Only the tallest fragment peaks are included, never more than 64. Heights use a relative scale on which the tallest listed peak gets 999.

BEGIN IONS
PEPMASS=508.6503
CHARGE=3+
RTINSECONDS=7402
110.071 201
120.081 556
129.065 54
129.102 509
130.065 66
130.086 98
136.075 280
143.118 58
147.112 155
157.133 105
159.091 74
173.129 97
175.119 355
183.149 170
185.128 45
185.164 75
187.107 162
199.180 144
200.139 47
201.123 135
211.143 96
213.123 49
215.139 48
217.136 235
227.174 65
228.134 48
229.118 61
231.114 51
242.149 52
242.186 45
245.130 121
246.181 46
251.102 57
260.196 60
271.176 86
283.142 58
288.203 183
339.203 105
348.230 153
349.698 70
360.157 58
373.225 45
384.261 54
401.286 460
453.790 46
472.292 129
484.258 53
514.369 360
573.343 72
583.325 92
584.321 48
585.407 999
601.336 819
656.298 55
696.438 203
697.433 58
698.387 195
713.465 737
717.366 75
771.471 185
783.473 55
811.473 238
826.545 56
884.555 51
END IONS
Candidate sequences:
- KLMVEPLQAILIR, 99%
Formula: C70H126N18O17S
Theoretical neutral mass: 1522.9269 Da
Backbone bonds with an ion: 11 of 12
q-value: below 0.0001
Measured neutral mass: 1522.929 Da
Order not shown by the fragments: K1-L2
Identified fragments:
157.133	int AI-CO
175.119	y1+
183.149	int PL-CO
185.128	int AI
199.180	int IL-CO
201.123	int VE-CO
211.143	int PL
217.136	int LM-CO
227.174	int IL
229.118	int VE
231.114	int MV
242.149	int LQ
242.186	b2+
245.130	int LM
271.176	y2-NH3+
288.203	y2+
339.203	int PLQ
349.698	b6++
360.157	int MVE
373.225	b3+
384.261	y3-NH3+
401.286	y3+
453.790	y8-NH3++
472.292	b4+
514.369	y4+
573.343	a5+
583.325	b5-H2O+
585.407	y5+
601.336	b5+
696.438	y6-NH3+
698.387	b6+
713.465	y6+
783.473	a7+
811.473	b7+
826.545	y7+

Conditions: The study's record names Homo sapiens and Mus musculus. Digested with trypsin. These spectra were measured on Q Exactive.